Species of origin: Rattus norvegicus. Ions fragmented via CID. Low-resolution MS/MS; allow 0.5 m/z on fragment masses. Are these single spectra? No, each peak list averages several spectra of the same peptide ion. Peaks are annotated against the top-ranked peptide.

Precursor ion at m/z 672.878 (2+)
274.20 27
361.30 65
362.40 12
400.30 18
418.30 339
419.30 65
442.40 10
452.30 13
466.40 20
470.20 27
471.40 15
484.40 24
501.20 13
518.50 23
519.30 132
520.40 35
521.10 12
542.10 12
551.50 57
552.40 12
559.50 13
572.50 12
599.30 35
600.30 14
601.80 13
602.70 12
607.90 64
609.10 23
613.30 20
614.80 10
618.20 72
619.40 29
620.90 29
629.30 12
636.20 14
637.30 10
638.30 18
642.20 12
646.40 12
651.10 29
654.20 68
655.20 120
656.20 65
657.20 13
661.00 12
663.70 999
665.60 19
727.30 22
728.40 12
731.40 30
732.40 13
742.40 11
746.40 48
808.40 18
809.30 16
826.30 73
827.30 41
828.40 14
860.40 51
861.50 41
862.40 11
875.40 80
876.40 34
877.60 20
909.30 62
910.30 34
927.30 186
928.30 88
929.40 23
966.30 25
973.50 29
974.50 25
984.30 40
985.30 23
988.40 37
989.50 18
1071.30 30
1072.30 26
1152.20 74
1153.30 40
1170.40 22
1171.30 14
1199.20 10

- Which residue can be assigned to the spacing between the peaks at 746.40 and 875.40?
  The match is glutamate (E): gap 129.00, residue mass 129.04.

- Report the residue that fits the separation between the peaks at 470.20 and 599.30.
  That is a gap of 129.10, so it matches glutamate (E) (residue mass 129.04).

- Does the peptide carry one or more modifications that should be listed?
  No, none.

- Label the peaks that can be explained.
  y2 at 274.20 | y3 at 361.30 | y4 at 418.30 | y5 at 519.30 | y6 at 618.20 | y7 at 746.40 | y8 at 875.40 | y9 at 988.40 | b5 at 470.20 | b6 at 599.30 | b7 at 727.30 | b8 at 826.30 | b9 at 927.30 | p-H2O^2 at 663.70 | y3 isotope at 362.40 | y4 isotope at 419.30 | y5 isotope at 520.40 | b8 isotope at 827.30 | y8 isotope at 876.40 | b9 isotope at 928.30 | y9 isotope at 989.50

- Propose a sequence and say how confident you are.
  AATLLEQVTGSVR (prob. 99%)

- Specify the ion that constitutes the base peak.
  At m/z 663.70 the ion is p-H2O^2, which denotes the whole peptide after loss of water.

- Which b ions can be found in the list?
  b5, b6, b7, b8 and b9.